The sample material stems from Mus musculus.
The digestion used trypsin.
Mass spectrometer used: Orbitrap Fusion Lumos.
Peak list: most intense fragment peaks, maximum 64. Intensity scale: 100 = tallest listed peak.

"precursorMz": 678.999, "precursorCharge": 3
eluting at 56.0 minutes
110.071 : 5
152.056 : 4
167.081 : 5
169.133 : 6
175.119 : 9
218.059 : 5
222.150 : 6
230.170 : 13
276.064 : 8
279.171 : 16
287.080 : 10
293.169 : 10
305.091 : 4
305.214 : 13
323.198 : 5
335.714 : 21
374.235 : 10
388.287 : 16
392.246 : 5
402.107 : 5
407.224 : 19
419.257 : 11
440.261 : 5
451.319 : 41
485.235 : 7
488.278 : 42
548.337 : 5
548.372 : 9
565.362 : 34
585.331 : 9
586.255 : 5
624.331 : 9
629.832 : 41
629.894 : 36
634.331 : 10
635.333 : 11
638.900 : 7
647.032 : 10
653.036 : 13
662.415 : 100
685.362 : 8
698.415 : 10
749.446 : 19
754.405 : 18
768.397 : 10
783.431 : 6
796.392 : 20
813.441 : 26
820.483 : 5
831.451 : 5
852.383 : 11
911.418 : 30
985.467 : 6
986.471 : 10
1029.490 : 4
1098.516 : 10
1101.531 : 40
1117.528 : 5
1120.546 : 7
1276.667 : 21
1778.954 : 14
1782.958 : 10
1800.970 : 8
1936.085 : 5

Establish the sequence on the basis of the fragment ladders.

Charge 3+ and m/z 678.999 put the neutral mass of the precursor at 2033.975 Da.

The y ions, taken from the C-terminus, build up from water plus a proton (19.018):
y1 451.319: +432.301 = K(+304.21)
y2 565.362: +114.043 = N
y3 662.415: +97.053 = P
y4 749.446: +87.031 = S
y5 820.483: +71.037 = A
Subtract the last y ion from the whole peptide (MH+): 1214.50 = a gap of unknown composition

b ions in order from the N-terminus, measured from a proton (1.007):
b1 419.257: +418.250 = N with the terminal +304.21
b2 586.255: +166.998 = S(+79.97)
b4 796.392: +210.137 = a gap that may be L/I + P (this step gives no order)
b5 911.418: +115.026 = D

From b 911.418, y 820.483 and the neutral mass: 304.09 = a gap of unknown composition

These steps get as far as [TMTpro]-NS[Phospho][210.137 Da]D[304.09 Da]ASPNK[TMTpro], leaving the gaps open.

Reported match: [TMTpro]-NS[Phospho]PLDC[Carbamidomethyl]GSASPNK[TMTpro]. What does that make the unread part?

- PL: calculated 210.137, observed 210.137
- C[Carbamidomethyl]GS: calculated 304.084, observed 304.09
Peptide mass: 2033.974 Da (calculated).

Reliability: 99%
Assigned peaks:
y(1) 451.32
y(2) 565.36
y(3) 662.42
y(4) 749.45
y(5) 820.48
b(1) 419.26
b(2) 586.26
b(4) 796.39
b(5) 911.42
y(2)-NH3 548.34
y(3)-NH3++ 323.20
b(2)-H3PO4 488.28
b(3)-H3PO4 585.33
b(4)-H3PO4 698.42
b(5)-H3PO4 813.44
b(8)-H3PO4 1117.53
a(4) 768.40
int. C[Carbamidomethyl]G 218.06
int. DC[Carbamidomethyl] 276.06
int. C[Carbamidomethyl]GS-H2O 287.08
int. C[Carbamidomethyl]GS 305.09
whole tag 305.21